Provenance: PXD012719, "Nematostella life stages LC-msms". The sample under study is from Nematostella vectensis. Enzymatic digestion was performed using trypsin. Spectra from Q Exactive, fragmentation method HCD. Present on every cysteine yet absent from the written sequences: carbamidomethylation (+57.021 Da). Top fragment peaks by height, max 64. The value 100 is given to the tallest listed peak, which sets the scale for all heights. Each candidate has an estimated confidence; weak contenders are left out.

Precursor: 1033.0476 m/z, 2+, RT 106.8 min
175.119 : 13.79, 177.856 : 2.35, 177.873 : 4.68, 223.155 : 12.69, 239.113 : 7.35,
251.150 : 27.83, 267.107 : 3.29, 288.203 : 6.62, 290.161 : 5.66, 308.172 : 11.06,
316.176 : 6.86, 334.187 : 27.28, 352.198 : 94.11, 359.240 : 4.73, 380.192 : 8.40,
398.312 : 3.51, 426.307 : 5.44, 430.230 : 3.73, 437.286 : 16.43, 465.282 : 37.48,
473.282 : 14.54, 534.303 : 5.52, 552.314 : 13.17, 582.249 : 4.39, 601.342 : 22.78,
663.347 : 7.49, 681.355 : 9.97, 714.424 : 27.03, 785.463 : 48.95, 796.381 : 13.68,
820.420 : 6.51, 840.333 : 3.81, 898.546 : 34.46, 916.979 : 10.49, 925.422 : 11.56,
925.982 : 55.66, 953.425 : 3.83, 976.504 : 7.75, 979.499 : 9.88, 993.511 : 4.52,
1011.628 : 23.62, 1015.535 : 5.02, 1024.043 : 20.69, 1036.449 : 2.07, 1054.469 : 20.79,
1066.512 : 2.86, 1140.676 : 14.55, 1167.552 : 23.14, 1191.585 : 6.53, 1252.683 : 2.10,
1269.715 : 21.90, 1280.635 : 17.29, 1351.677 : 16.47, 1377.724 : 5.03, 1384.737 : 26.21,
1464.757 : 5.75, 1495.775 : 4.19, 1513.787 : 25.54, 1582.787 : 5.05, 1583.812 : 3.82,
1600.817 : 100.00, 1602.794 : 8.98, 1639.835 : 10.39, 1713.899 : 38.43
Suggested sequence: LTHLSEDEELLALQNALR [99%]
Modified residues: none
Chemical formula: C89H149N25O31
Precursor mass error: -2.2 ppm
Intensity explained: 87%
Bonds covered: 17 of 17
From protein: Urocanate hydratase (NEMVEDRAFT_v1g239590, A7RNH9)
Residues: 33-50
Organism: Nematostella vectensis
Precursor neutral mass: 2064.081 Da
Order not fixed by the main ion series: none
Fragment annotation:
- y14, 1600.817
- b3, 352.198
- y16^2, 925.982
- y7, 785.463
- y15, 1713.899
- b4, 465.282
- y8, 898.546
- internal-HL, 251.150
- b3-H2O, 334.187
- y6, 714.424
- y12, 1384.737
- y13, 1513.787
- y9, 1011.628
- b10, 1167.552
- y5, 601.342
- y11, 1269.715
- b9, 1054.469
- p-H2O^2, 1024.043
- b11, 1280.635
- b12, 1351.677
- a4, 437.286
- y10, 1140.676
- y4, 473.282
- y1, 175.119
- b7, 796.381
- b5, 552.314
- internal-HL-CO, 223.155
- b8, 925.422
- y16-H2O^2, 916.979
- b6, 681.355
- y17^2, 976.504
- b6-H2O, 663.347
- internal-TH, 239.113
- y2, 288.203
- b13, 1464.757
- b5-H2O, 534.303
- y3, 359.240
- y13-H2O, 1495.775
- y11-NH3, 1252.683
- b9-H2O, 1036.449